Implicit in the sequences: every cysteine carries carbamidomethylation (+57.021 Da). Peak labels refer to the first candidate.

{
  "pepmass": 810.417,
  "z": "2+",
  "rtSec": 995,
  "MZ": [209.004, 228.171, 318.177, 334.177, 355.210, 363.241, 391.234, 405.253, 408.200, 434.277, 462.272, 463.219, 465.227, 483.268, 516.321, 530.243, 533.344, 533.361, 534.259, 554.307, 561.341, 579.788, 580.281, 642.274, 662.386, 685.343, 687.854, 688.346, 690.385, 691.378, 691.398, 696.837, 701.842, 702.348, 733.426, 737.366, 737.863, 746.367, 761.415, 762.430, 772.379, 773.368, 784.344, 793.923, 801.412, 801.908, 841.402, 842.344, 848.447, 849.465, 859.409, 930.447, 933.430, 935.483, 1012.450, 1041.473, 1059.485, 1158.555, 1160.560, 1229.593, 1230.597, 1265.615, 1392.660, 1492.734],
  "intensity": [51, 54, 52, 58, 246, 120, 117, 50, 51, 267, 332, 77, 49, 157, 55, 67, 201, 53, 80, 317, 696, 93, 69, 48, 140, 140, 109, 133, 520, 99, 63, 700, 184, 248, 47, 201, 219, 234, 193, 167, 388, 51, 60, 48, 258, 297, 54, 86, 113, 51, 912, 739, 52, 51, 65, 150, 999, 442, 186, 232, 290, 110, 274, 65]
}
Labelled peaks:
1059.485,y10
859.409,y8
930.447,y9
696.837,y13²⁺
561.341,b5
690.385,b6
1158.555,y11
772.379,y7
462.272,b4
554.307,y5
801.908,precursor-NH3²⁺
1230.597,y12+i
1392.660,y13
434.277,a4
801.412,precursor-H2O²⁺
702.348,b13²⁺+i
355.210,y3
746.367,y14²⁺
1229.593,y12
737.863,y14-NH3²⁺
533.344,a5
737.366,b14²⁺
761.415,b7
701.842,b13²⁺
483.268,y4
1041.473,y10-H2O
662.386,a6
685.343,y6
363.241,a3
391.234,b3
848.447,b8
1265.615,b12
579.788,y11²⁺
463.219,internal-YAVE
530.243,y10²⁺
334.177,internal-VYA
841.402,y8-H2O
228.171,b2
935.483,b9
408.200,internal-AQHA
733.426,a7
What it could be:
1. KVYAVEASSMAQHAK (99%)
Mods: none
Calculated monoisotopic mass: 1618.8137 Da
Intensity explained: 86%
Backbone bonds with an ion: 14 of 14
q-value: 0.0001
Measured neutral mass: 1618.819 Da
Order not shown by the fragments: none

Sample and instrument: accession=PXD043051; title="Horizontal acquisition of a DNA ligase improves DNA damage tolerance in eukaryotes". Origin (species): Adineta vaga. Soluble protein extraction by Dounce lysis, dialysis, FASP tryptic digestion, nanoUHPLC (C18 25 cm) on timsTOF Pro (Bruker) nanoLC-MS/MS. Recorded for this sample: material: whole animal soluble protein extract. Protease used: trypsin. Spectrometer: timsTOF Pro.